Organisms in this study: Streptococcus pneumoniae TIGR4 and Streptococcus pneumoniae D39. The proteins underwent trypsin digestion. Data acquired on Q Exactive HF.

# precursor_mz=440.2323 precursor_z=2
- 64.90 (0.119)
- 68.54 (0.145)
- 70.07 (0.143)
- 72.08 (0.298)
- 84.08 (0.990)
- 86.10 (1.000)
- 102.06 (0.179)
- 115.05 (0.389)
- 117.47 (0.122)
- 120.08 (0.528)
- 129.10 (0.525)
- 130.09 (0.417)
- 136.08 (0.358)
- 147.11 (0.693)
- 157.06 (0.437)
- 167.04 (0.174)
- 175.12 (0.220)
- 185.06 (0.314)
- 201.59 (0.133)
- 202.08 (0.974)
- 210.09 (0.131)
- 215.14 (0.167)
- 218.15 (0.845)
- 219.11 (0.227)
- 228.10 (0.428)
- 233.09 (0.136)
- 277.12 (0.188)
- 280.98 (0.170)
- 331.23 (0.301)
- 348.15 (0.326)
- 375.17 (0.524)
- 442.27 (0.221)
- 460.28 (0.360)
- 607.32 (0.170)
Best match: SNAFEIAK
Est. probability: 0.99
Modifications: none
Protein match: Endonuclease MutS2 (mutS2, Q04M67)
Observed mass: 878.450 Da
Stretches of unproven order: S1-N2, A3-F4
Peak assignments:
- 64.90 (0.119) = unassigned
- 68.54 (0.145) = unassigned
- 70.07 (0.143) = unassigned
- 72.08 (0.298) = unassigned
- 84.08 (0.990) = unassigned
- 86.10 (1.000) = Imm-L/I
- 102.06 (0.179) = Imm-E
- 115.05 (0.389) = unassigned
- 117.47 (0.122) = unassigned
- 120.08 (0.528) = Imm-F
- 129.10 (0.525) = y1-H2O
- 130.09 (0.417) = y1-NH3
- 136.08 (0.358) = unassigned
- 147.11 (0.693) = y1
- 157.06 (0.437) = unassigned
- 167.04 (0.174) = unassigned
- 175.12 (0.220) = unassigned
- 185.06 (0.314) = b2-NH3
- 201.59 (0.133) = unassigned
- 202.08 (0.974) = b2
- 210.09 (0.131) = unassigned
- 215.14 (0.167) = unassigned
- 218.15 (0.845) = y2
- 219.11 (0.227) = int. AF
- 228.10 (0.428) = unassigned
- 233.09 (0.136) = unassigned
- 277.12 (0.188) = int. FE
- 280.98 (0.170) = unassigned
- 331.23 (0.301) = y3
- 348.15 (0.326) = int. AFE
- 375.17 (0.524) = unassigned
- 442.27 (0.221) = y4-H2O
- 460.28 (0.360) = y4
- 607.32 (0.170) = unassigned